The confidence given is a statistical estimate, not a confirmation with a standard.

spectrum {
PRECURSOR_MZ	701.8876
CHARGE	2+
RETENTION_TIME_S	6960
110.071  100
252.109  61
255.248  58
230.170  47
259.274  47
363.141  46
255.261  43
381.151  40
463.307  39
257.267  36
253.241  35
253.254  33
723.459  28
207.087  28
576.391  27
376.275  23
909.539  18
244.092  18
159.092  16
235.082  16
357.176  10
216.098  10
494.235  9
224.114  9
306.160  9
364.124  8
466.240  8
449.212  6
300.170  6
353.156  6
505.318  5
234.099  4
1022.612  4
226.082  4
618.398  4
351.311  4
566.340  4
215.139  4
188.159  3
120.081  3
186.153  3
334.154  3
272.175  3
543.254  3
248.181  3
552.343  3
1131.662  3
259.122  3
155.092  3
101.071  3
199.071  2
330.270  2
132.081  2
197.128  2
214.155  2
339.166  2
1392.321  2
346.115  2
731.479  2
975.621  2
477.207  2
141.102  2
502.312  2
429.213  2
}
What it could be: {"HNEIWFISK(+229.16)": "99%"}
Mass error: -0.1 ppm
Matched intensity: 62%
Bond coverage: 7 of 8
Protein match: Heme-binding protein 2 (MGAL_10B078642, A0A8B6H3W8)
Taxon: Mytilus galloprovincialis
Order taken from the database: H1-N2
Peak assignments: 110.071: immonium H; 120.081: immonium F; 159.092: immonium W; 216.098: internal NE-CO; 224.114: a2; 226.082: internal NE-H2O; 230.170: tag ion; 234.099: b2-H2O; 235.082: b2-NH3; 244.092: internal NE; 252.109: b2; 272.175: internal IW-CO; 300.170: internal IW; 306.160: internal WF-CO; 334.154: internal WF; 339.166: internal NEI-H2O; 353.156: a3; 357.176: internal NEI; 363.141: b3-H2O; 364.124: b3-NH3; 376.275: y1; 381.151: b3; 429.213: internal EIW; 463.307: y2; 466.240: a4; 477.207: b4-NH3; 494.235: b4; 543.254: internal NEIW; 576.391: y3; 723.459: y4; 909.539: y5

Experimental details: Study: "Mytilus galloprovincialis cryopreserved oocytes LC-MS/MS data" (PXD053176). Species sampled: Mytilus galloprovincialis. Sample details: material: oocytes; multiplexed conditions: seawater control, DMSO 1.5 M, ethylene glycol 1.5 M, each cryoprotectant with flash freezing or monitored slow freezing; fraction: 5. Digestion protease: trypsin. The peptides were measured on LTQ Orbitrap Elite.